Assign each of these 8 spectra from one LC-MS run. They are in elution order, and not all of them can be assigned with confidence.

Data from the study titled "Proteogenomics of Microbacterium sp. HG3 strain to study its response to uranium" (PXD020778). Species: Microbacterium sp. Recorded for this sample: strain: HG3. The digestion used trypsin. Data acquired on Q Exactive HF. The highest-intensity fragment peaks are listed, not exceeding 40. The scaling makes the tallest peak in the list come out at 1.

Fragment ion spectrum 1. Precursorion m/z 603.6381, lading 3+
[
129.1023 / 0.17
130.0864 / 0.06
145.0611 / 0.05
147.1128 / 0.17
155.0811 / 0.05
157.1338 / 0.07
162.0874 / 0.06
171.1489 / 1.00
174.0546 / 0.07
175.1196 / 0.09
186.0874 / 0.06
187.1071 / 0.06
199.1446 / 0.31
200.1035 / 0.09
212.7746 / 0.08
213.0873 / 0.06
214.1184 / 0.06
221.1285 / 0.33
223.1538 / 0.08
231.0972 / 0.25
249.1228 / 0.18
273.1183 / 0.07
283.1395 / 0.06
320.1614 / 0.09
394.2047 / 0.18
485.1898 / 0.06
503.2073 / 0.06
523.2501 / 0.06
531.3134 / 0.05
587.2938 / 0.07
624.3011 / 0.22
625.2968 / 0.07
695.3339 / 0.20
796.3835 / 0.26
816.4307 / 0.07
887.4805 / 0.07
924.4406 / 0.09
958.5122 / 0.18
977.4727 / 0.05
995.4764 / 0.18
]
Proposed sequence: VVSGQTEIAQTATEGW[Trp->Kynurenin]K
Estimated confidence: 0.90
Close rivals: none in contention
Modified residues: oxidation to kynurenine on W16
Molecular formula: C77H125N21O29
Calculated mass: 1807.8952 Da
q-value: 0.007
Matched peaks:
129.1023,y_1-H2O
130.0864,y_1-NH3
145.0611,internal SG
147.1128,y_1
171.1489,a_2
186.0874,internal GQ
187.1071,internal VS
199.1446,b_2
200.1035,internal AQ
213.0873,internal TE-H2O
231.0972,internal TE
273.1183,internal SGQ
320.1614,y_2-NH3
394.2047,y_3
523.2501,y_4
624.3011,y_5
695.3339,y_6
796.3835,y_7
924.4406,y_8
977.4727,y_9-H2O
995.4764,y_9

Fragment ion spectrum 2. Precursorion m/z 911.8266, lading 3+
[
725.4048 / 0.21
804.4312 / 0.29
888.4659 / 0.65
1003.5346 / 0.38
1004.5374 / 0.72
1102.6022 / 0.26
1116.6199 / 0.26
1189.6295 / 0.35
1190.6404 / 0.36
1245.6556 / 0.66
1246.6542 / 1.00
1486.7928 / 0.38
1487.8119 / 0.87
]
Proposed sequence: RTAAQYIAAGIEPSLSTLYVQSHVR as its M+2 isotope
Estimated confidence: 0.90
Close rivals: none in contention
Modified residues: none
Molecular formula: C121H195N35O37
Calculated mass: 2730.4453 Da
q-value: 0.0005
Matched peaks:
725.4048,y_6
804.4312,b_7
888.4659,y_7
1003.5346,b_10
1004.5374,b_10 iso1
1102.6022,y_9
1116.6199,b_11
1189.6295,y_10
1190.6404,y_10 iso1
1245.6556,b_12
1246.6542,b_12 iso1
1486.7928,y_13

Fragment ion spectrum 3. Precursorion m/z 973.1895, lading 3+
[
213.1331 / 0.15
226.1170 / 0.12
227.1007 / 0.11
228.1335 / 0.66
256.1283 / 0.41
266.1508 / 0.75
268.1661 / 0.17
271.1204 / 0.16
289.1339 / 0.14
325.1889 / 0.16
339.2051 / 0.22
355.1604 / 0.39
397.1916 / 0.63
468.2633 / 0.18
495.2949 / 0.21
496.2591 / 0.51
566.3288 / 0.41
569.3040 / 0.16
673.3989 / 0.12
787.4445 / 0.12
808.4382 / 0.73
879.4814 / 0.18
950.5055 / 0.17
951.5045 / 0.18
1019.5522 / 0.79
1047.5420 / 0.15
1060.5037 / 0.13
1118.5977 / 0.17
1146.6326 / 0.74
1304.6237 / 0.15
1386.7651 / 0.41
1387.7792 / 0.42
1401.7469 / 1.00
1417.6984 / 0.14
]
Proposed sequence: APQVVAPDAAVPPAMVPGTPVAAPAAPEAPR as its M+2 isotope
Estimated confidence: 0.90
Close rivals: none in contention
Modified residues: none
Molecular formula: C131H211N35O38S
Calculated mass: 2914.5375 Da
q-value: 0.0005
Matched peaks:
256.1283,internal PGT
266.1508,internal PPA
268.1661,internal VAP
325.1889,internal PQV
339.2051,internal AAVP
355.1604,internal APDA
397.1916,internal PPAM
495.2949,b_5
496.2591,internal PPAMV
566.3288,b_6
569.3040,y_5
808.4382,y_8
950.5055,y_10
951.5045,y_10 iso1
1019.5522,b_11
1146.6326,y_12
1401.7469,y_15

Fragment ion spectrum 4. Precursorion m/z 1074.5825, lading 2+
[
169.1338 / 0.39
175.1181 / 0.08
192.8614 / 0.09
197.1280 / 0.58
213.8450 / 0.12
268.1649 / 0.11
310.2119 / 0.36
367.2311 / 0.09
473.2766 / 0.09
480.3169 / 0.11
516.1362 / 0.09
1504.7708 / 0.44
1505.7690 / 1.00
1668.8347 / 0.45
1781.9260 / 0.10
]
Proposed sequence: VAPVIYPYDQAATQLALTGR as its M+1 isotope
Estimated confidence: 0.85
Close rivals: none in contention
Modified residues: none
Molecular formula: C98H155N25O29
Calculated mass: 2146.1423 Da
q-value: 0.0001
Matched peaks:
175.1181,y_1
268.1649,b_3
310.2119,internal PVI
367.2311,b_4
473.2766,internal PVIY
480.3169,b_5
1504.7708,y_14
1505.7690,y_14 iso1

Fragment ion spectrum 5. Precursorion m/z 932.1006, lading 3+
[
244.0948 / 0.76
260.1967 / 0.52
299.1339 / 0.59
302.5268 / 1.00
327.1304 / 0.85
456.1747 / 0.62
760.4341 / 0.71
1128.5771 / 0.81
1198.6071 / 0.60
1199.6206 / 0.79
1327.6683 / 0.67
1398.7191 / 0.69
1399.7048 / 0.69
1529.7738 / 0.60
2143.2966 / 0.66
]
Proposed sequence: SDGTEDVAIM[Oxidation]MVEAEATEHSWNLIK as its M+2 isotope
Estimated confidence: 0.30
Close rivals: SDGTEDVAIMM[Oxidation]VEAEATEHSWNLIK as its M+2 isotope 0.30
Matched peaks, assuming the first:
260.1967,y_2
760.4341,y_6
1198.6071,y_10
1199.6206,y_10 iso1
1327.6683,y_11
1398.7191,y_12

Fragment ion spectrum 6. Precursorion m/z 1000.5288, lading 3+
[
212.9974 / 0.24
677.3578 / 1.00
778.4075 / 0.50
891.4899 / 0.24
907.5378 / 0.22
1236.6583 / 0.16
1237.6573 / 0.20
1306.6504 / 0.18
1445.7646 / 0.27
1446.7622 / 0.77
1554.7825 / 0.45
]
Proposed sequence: AARPVVEAIAEELGM[Oxidation]PTENLLTPEYLR as its M+1 isotope
Estimated confidence: 0.60
Close rivals: none in contention
Matched peaks:
677.3578,y_5
778.4075,y_6
891.4899,y_7
907.5378,b_9
1236.6583,b_12
1237.6573,b_12 iso1
1445.7646,y_12
1446.7622,y_12 iso1

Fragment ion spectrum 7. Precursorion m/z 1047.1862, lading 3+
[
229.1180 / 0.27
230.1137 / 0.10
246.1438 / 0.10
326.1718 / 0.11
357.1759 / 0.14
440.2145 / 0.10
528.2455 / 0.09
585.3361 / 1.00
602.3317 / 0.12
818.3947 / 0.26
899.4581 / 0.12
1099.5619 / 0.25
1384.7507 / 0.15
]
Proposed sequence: DLQTSYDAYFSVVDLHAITVAQDPAELR as its M+2 isotope
Estimated confidence: 0.60
Close rivals: none in contention
Matched peaks:
229.1180,b_2
230.1137,internal QT
357.1759,b_3
440.2145,b_4-H2O
585.3361,y_5
899.4581,y_8

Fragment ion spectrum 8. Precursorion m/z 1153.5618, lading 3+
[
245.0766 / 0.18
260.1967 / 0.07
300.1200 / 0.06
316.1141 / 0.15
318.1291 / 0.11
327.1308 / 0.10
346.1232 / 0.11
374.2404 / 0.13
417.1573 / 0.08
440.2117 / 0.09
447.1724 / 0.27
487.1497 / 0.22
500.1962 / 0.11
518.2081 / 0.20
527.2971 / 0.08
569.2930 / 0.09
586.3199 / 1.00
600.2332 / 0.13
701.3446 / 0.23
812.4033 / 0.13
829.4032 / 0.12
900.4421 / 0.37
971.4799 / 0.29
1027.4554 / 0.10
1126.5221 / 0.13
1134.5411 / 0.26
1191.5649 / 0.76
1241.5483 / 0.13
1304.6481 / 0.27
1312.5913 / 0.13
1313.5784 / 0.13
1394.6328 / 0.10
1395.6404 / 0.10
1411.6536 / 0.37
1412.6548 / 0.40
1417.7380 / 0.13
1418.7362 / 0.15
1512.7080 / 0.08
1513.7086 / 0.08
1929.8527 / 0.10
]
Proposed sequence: C[Pyro-carbamidomethyl]VEDLKNGQVDAVTTDEAILIGYAAQDPDNLK
Estimated confidence: 0.70
Close rivals: none in contention
Matched peaks:
245.0766,internal ED
260.1967,y_2
300.1200,internal TTD-H2O
316.1141,internal DEA
318.1291,internal TTD
327.1308,internal PDN
346.1232,internal TDE
374.2404,y_3
440.2117,internal PDNL
447.1724,internal TTDE
487.1497,b_4
569.2930,y_5-NH3
586.3199,y_5
600.2332,b_5
701.3446,y_6
829.4032,y_7
900.4421,y_8
971.4799,y_9
1027.4554,b_9
1126.5221,b_10
1134.5411,y_10
1191.5649,y_11
1241.5483,b_11
1304.6481,y_12
1312.5913,b_12
1394.6328,b_13-NH3
1395.6404,b_13-NH3 iso1
1411.6536,b_13
1412.6548,b_13 iso1
1417.7380,y_13
1418.7362,y_13 iso1
1512.7080,b_14
1513.7086,b_14 iso1